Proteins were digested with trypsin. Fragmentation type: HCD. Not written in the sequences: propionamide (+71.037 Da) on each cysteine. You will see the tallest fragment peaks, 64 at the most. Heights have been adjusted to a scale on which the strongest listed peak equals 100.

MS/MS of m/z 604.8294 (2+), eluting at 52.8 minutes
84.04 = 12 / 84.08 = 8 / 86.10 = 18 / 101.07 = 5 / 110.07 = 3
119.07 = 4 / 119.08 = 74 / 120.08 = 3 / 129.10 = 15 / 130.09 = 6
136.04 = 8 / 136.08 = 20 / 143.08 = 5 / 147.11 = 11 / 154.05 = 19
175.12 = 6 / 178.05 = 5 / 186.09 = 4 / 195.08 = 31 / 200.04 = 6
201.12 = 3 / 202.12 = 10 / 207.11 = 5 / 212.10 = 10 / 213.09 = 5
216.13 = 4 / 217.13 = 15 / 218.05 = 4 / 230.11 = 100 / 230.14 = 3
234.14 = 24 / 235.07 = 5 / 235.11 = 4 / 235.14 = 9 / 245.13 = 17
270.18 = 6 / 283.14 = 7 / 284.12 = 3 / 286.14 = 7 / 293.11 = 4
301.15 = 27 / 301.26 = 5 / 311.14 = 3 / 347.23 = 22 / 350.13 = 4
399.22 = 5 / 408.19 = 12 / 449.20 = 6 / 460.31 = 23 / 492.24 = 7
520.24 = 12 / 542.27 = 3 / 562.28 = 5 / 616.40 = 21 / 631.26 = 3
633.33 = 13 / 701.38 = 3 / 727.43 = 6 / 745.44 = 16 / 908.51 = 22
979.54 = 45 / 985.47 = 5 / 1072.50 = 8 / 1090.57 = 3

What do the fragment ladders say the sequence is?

For precursor m/z 604.8294 and charge 2+: neutral mass 1207.644 Da.

y ladder from the C-terminus, baseline water + proton = 19.018:
y1 147.11: +128.09 = K
y2 234.14: +87.03 = S
y3 347.23: +113.09 = L/I
y4 460.31: +113.08 = L/I
y(n) 616.40: +156.09 = perhaps R, or G + V (order unknown)
y(n) 745.44: +129.04 = E
y(n) 908.51: +163.07 = Y
y(n) 979.54: +71.03 = A
Last y -> MH+ (whole peptide): 229.11 = perhaps Q + T (order unknown)

b fragments, read from the N-terminus, starting with one proton (1.007):
b2 230.11: +229.10 = perhaps Q + T (order unknown)
b3 301.15: +71.04 = A

From these steps alone: [229.10 Da]AYE[156.09 Da]LLSK. L = Leu or Ile.

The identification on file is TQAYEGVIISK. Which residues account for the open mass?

The gap of 229.10 is TQ, calculated 229.106.
The gap of 156.09 is GV, calculated 156.090.
The whole peptide comes to 1207.645 Da, against 1207.644 measured.

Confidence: 99%
Interpreted peaks: imm(E-H2O) = 84.04, imm(K-NH3) = 84.08, imm(L/I) = 86.10, imm(Q) = 101.07, y1-H2O = 129.10, y1-NH3 = 130.09, imm(Y) = 136.08, y1 = 147.11, internal IS = 201.12, a2 = 202.12, internal AY-CO = 207.11, b2-H2O = 212.10, b2-NH3 = 213.09, y2-H2O = 216.13, b2 = 230.11, y2 = 234.14, internal AY = 235.11, internal GVI = 270.18, b3-H2O = 283.14, b3-NH3 = 284.12, internal EGV = 286.14, internal YE = 293.11, b3 = 301.15, y3 = 347.23, internal YEG = 350.13, internal EGVI = 399.22, internal YEGV = 449.20, y4 = 460.31, y6 = 616.40, y7-H2O = 727.43, y7 = 745.44, y8 = 908.51, y9 = 979.54, y10-NH3 = 1090.57